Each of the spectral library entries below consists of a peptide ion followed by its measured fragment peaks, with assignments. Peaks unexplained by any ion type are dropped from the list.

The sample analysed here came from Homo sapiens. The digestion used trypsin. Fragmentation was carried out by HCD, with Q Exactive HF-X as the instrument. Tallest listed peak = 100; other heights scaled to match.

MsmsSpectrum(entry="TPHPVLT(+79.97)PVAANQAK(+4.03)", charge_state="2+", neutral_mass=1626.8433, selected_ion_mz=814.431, mzs=[222.1755,235.1195,318.1562,336.1674,447.2690,464.2776,535.3149,597.8615,606.3538,646.8499,666.3919,706.3751,715.3818,728.4122,802.4738,885.5103,998.6037,1097.6656,1194.7169,1292.6940], intensities=[16,56,29,65,11,14,13,22,25,19,54,45,60,23,100,20,14,12,49,38], assignment=["y2","PH internal","b3-18","b3","HPVL internal","y4","y5","y12-98^2","y6","y12^2","y13-98^2","y13-18^2","y13^2","b7-98","y8","y9-98","y10-98","y11-98","y12-98","y12"])
Match confidence: secure, 99%

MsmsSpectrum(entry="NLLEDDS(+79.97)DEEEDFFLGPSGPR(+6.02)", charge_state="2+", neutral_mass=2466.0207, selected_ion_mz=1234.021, mzs=[200.1397,228.1345,243.1338,278.1919,335.2143,341.2206,519.3002,576.3207,689.4050,836.4761,983.5485,1098.5724,1227.6239,1356.6711,1467.6726,1600.7258,1669.7277,1784.7792,1899.8081], intensities=[29,31,8,8,9,21,37,100,40,36,23,19,15,21,5,6,10,10,14], assignment=["a2","b2","LE internal","y2","y3","b3","y5","y6","y7","y8","y9","y10","y11","y12","y13-18","y14","y15-98","y16-98","y17-98"])
Match confidence: secure, 99%

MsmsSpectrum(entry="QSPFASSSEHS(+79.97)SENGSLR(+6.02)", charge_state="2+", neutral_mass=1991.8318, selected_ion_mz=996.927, mzs=[443.1932,514.2342,552.3226,718.3347,731.8057,767.3182,768.3956,837.4139,840.3923,889.3781,935.3953,988.4116,1190.5503,1277.5867,1364.6117,1462.5939], intensities=[17,13,13,11,12,14,17,16,59,43,12,100,12,15,29,13], assignment=["b4-17","b5-17","y5","y14-98^2","y13^2","y14^2","y7","y8-98","y16-98^2","y16^2","y8","p-17^2","y11-98","y12-98","y13-98","y13"])
Match confidence: probable, 95%